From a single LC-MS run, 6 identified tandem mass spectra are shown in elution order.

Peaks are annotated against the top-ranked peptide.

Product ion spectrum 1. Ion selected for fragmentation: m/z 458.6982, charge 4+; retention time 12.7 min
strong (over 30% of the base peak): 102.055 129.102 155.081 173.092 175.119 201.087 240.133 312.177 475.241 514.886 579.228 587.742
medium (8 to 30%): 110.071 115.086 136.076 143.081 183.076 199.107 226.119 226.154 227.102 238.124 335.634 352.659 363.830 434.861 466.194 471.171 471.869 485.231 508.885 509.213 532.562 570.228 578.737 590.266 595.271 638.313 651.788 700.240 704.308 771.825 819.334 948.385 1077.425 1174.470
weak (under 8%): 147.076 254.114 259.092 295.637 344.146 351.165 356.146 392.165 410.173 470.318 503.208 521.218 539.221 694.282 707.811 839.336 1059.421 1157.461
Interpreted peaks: 175.12 = y1, 312.18 = y2, 475.24 = y3, 238.12 = y3++, 590.27 = y4, 295.64 = y4++, 704.31 = y5, 352.66 = y5++, 819.33 = y6, 410.17 = y6++, 948.39 = y7, 1077.43 = y8, 539.22 = y8++, 1174.47 = y9, 587.74 = y9++, 392.17 = y9+++, 651.79 = y10++, 434.86 = y10+++, 201.09 = b2, 344.15 = y5-NH3++, 1059.42 = y8-H2O, 578.74 = y9-H2O++, 579.23 = y9-NH3++, 771.83 = y12-H2O++, 183.08 = b2-H2O, 254.11 = b3-H2O, 102.06 = a1, 173.09 = a2, 115.09 = internal AA-CO, 143.08 = internal AA, 199.11 = internal PE-CO, 226.15 = internal KP, 227.10 = internal PE, 259.09 = internal EE, 356.15 = internal PEE, 471.17 = internal PEED, 700.24 = internal PEEDND, 110.07 = imm. H, 136.08 = imm. Y
Assignment: EAAEEKPEEDNDYHR, 99%
Mods: none
Precursor mass error: -1.1 ppm
Observed mass: 1830.764 Da

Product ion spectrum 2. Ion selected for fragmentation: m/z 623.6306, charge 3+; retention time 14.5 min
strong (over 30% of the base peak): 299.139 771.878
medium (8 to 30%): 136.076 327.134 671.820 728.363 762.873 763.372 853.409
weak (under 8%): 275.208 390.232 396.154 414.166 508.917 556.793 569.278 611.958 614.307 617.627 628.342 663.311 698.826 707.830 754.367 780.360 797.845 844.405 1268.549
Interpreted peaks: 275.21 = y2, 390.23 = y3, 628.34 = y5, 556.79 = y9++, 614.31 = y10++, 671.82 = y11++, 728.36 = y12++, 771.88 = y13++, 853.41 = y14++, 569.28 = y14+++, 327.13 = b2, 414.17 = b3, 797.85 = b13++, 663.31 = y11-NH3++, 762.87 = y13-H2O++, 763.37 = y13-NH3++, 844.41 = y14-H2O++, 396.15 = b3-H2O, 299.14 = a2, 617.63 = precursor-H2O+++, 136.08 = imm. Y
Assignment: YYSIDDNQNKTHDKK, 99%
Mods: none
Precursor mass error: -0.0 ppm
Observed mass: 1867.870 Da

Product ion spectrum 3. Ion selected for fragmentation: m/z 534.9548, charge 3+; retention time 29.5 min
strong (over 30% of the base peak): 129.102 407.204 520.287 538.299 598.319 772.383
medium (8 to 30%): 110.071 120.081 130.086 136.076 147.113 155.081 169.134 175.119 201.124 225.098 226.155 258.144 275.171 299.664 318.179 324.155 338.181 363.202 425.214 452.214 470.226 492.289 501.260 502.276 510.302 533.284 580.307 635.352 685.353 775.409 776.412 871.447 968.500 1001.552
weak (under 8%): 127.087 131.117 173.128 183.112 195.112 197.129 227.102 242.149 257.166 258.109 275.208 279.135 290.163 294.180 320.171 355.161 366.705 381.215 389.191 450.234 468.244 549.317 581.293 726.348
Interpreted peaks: 147.11 = y1, 275.17 = y2, 598.32 = y5, 299.66 = y5++, 685.35 = y6, 772.38 = y7, 871.45 = y8, 968.50 = y9, 533.28 = y10++, 225.10 = b2, 338.18 = b3, 425.21 = b4, 538.30 = b5, 635.35 = b6, 318.18 = b6++, 366.71 = b7++, 129.10 = y1-H2O, 130.09 = y1-NH3, 258.14 = y2-NH3, 580.31 = y5-H2O, 581.29 = y5-NH3, 320.17 = b3-H2O, 407.20 = b4-H2O, 520.29 = b5-H2O, 510.30 = a5, 169.13 = internal PV-CO, 173.13 = internal SL-CO, 183.11 = internal SL-H2O, 195.11 = internal PP, 197.13 = internal PV, 201.12 = internal SL, 227.10 = internal PE, 258.11 = internal EQ, 294.18 = internal PPV, 324.16 = internal PPE, 355.16 = internal PEQ, 381.22 = internal PPVS, 452.21 = internal PPEQ, 468.24 = internal PPVSS, 110.07 = imm. H
Assignment: HSLSIPPVSSPPEQK, 99%
Mods: none
Precursor mass error: +0.8 ppm
Observed mass: 1601.843 Da

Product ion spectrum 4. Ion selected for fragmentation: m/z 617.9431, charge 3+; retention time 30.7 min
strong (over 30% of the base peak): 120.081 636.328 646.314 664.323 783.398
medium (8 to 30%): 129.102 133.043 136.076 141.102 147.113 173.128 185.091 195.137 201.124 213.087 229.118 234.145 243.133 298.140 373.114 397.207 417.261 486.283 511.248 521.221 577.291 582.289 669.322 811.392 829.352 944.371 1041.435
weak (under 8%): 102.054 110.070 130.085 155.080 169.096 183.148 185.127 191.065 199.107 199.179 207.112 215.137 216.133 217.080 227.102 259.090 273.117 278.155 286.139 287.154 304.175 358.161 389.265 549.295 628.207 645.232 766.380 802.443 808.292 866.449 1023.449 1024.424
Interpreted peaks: 147.11 = y1, 234.15 = y2, 397.21 = y3, 199.11 = y3++, 511.25 = y4, 582.29 = y5, 669.32 = y6, 829.35 = y7, 944.37 = y8, 1041.44 = y9, 521.22 = y9++, 304.18 = b2, 417.26 = b3, 577.29 = b4, 664.32 = b5, 811.39 = b6, 129.10 = y1-H2O, 130.09 = y1-NH3, 216.13 = y2-H2O, 287.15 = b2-NH3, 646.31 = b5-H2O, 389.27 = a3, 549.30 = a4, 636.33 = a5, 783.40 = a6, 185.09 = internal PD-CO, 213.09 = internal PD, 273.12 = internal SAN, 645.23 = internal PDC(+57.02)SAN, 120.08 = imm. F, 133.04 = imm. C(cam), 136.08 = imm. Y
Assignment: RFIC(+57.02)SFPDC(+57.02)SANYSK, 99%
Mods: carbamidomethylation on C4 and carbamidomethylation on C9
Precursor mass error: -0.3 ppm
Observed mass: 1850.807 Da

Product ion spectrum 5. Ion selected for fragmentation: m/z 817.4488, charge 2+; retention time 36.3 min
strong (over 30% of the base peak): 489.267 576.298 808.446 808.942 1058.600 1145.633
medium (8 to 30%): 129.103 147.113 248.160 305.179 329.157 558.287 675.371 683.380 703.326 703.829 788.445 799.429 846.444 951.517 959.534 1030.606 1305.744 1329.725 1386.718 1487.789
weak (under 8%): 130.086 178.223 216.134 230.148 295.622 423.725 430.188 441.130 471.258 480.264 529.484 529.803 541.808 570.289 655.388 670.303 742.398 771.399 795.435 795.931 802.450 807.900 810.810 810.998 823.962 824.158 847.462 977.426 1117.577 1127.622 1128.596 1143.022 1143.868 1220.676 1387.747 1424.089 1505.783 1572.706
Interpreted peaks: 147.11 = y1, 248.16 = y2, 305.18 = y3, 489.27 = y5, 576.30 = y6, 675.37 = y7, 788.45 = y8, 951.52 = y9, 1305.74 = y12, 329.16 = b3, 570.29 = b5, 683.38 = b6, 846.44 = b7, 423.73 = b7++, 959.53 = b8, 480.26 = b8++, 1058.60 = b9, 529.80 = b9++, 1145.63 = b10, 1329.73 = b12, 1386.72 = b13, 1487.79 = b14, 129.10 = y1-H2O, 130.09 = y1-NH3, 230.15 = y2-H2O, 471.26 = y5-H2O, 558.29 = y6-H2O, 1127.62 = b10-H2O, 1128.60 = b10-NH3, 655.39 = a6, 1030.61 = a9, 808.45 = precursor-H2O++, 808.94 = precursor-NH3++
Assignment: RGDLQIYLVSPSGTK, 99%
Mods: none
Precursor mass error: -0.3 ppm
Observed mass: 1632.883 Da

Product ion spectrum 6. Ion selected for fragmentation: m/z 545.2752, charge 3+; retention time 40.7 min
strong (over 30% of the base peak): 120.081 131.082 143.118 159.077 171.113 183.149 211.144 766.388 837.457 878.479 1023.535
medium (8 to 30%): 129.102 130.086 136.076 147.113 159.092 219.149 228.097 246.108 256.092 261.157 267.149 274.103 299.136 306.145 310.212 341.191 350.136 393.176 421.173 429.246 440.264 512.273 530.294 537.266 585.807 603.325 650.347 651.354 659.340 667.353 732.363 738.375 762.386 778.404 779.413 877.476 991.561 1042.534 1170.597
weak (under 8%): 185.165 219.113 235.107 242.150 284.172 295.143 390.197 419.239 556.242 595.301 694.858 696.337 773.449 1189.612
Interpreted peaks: 147.11 = y1, 429.25 = y4, 530.29 = y5, 667.35 = y6, 837.46 = y8, 1023.54 = y9, 512.27 = y9++, 1170.60 = y10, 585.81 = y10++, 659.34 = y11++, 694.86 = y12++, 738.38 = y13++, 159.08 = b2, 246.11 = b3, 129.10 = y1-H2O, 130.09 = y1-NH3, 228.10 = b3-H2O, 299.14 = b4-H2O, 131.08 = a2, 306.15 = internal SAF, 120.08 = imm. F, 159.09 = imm. W
Assignment: SASAFFWGLHTGPQK, 99%
Mods: none
Precursor mass error: -0.7 ppm
Observed mass: 1632.804 Da

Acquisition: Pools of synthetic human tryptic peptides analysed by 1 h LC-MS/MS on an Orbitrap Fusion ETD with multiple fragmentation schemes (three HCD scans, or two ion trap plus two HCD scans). Conditions of this sample: run type: standard. Fragmentation technique: HCD. These are synthetic peptides, not a digest.